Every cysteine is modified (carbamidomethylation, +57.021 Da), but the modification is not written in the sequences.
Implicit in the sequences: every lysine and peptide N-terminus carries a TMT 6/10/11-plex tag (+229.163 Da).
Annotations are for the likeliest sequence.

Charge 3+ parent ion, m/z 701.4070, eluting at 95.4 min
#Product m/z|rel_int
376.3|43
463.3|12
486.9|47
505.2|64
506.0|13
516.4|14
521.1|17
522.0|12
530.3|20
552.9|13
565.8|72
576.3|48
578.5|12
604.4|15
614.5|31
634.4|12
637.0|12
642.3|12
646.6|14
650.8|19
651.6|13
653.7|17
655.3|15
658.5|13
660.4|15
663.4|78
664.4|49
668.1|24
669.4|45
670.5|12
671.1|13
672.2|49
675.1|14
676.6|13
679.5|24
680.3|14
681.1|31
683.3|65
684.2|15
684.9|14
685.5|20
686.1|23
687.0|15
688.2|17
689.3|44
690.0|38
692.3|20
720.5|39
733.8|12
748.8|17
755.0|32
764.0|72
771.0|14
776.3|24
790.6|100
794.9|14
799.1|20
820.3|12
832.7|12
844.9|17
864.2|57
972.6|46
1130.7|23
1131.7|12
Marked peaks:
376.3,y1
486.9,y7++
505.2,y2
506.0,y2 13C
530.3,b7++
565.8,b8++
576.3,y3
614.5,b9++
663.4,y4
690.0,y11++
720.5,b11++
764.0,b12++
794.9,y13++
864.2,b14++
972.6,y7
1130.7,b8
1131.7,b8 13C
Candidate: HFPLATYAPVISAEK
Conf.: very high
Elemental formula: C94[13C]8H158N20[15N]2O25
Monoisotopic mass: 2101.1978 Da
Mass error: +0.7 ppm
Share of listed intensity explained: 41%
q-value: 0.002
Termini: one end was not made by the enzyme

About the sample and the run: Source organism: Homo sapiens. Recorded for this sample: material: cells; health: high grade serous ovarian cancer; extract: acetyl-lysine peptide enrichment (acetylome); multiplexed conditions: cell line pairs (platinum-sensitive and resistant), carboplatin 8 h, 24 h or vehicle, plus bridge channel. The proteins had been digested by trypsin. For these measurements the instrument was Orbitrap Fusion and fragmentation was done by CID. Fragment m/z values are accurate only to about 0.5.